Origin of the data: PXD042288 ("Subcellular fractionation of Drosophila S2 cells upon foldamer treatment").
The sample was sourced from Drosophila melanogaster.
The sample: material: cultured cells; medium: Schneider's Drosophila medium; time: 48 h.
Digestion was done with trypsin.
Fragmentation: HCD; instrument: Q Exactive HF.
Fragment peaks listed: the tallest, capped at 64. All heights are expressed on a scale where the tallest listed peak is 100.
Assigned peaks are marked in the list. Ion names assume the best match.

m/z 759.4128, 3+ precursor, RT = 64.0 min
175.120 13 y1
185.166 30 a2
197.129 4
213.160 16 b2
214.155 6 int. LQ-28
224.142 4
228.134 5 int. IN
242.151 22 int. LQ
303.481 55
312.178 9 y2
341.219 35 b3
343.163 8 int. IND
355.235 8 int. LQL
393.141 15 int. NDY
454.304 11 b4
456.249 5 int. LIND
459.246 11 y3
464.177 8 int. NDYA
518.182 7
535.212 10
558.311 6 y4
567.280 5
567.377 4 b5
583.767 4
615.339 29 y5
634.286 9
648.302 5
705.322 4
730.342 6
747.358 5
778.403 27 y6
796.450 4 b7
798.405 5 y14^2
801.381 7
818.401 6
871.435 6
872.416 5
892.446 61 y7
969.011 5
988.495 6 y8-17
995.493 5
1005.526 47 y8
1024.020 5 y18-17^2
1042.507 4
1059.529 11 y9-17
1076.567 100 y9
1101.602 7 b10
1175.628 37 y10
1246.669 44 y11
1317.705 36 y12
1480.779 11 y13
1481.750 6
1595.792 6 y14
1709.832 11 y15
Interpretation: VLQLINDYAAVALNYGVFHR, 99%
Modified residues: none
Chemical formula: C106H162N28O28
Mass error: +2.3 ppm
Explained intensity: 80%
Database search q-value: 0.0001
Observed mass: 2275.217 Da
Stretches of unproven order: V1-L2